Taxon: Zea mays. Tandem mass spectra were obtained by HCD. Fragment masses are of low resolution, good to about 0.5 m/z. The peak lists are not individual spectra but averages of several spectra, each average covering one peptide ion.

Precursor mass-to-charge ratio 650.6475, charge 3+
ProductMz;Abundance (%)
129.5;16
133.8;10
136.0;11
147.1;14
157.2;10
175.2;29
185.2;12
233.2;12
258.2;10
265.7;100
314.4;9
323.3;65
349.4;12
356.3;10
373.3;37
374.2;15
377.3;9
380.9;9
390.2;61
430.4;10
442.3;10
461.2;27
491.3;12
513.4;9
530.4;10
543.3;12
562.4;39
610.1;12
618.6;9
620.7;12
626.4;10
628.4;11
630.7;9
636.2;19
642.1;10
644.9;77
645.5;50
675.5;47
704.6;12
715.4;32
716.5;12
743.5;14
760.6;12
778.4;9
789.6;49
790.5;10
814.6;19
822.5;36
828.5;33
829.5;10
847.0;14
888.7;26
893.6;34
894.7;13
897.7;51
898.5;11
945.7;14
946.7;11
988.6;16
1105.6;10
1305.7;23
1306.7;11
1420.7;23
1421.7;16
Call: RTDGLTALC(cam)MADDAAGRR
Estimated confidence: 0.99
Competing matches: none
Monoisotopic mass: 1948.9207 Da
Cleavages seen: 12 of 17
Order taken from the database: T6-A7, M10-A11, A14-R17
Matched peaks: y1 +R = 175.2, y5 = 530.4, y5(2+) = 265.7, y6 +D = 645.5, y7(2+) +D = 380.9, y11(2+) = 618.6, y13(2+) +TA = 704.6, y15(2+) +GL = 789.6, y16(2+) +D = 847.0, y17(2+) +T = 897.7, b2 +RT = 258.2, b3 +D = 373.3, b4 +G = 430.4, b5 +L = 543.3, b7 +TA = 715.4, b8 +L = 828.5, b9 +C(cam) = 988.6, b12 +MAD = 1305.7, b13 +D = 1420.7, y1-H2O = 157.2, y4-NH3 = 442.3, y5-NH3 = 513.4, y6-NH3 = 628.4, y7-NH3 = 743.5, b3-NH3 = 356.3, b6-H2O = 626.4, b17(2+) or y17-H2O(2+) = 888.7, b7+i = 716.5, b8+i = 829.5, b13+i = 1421.7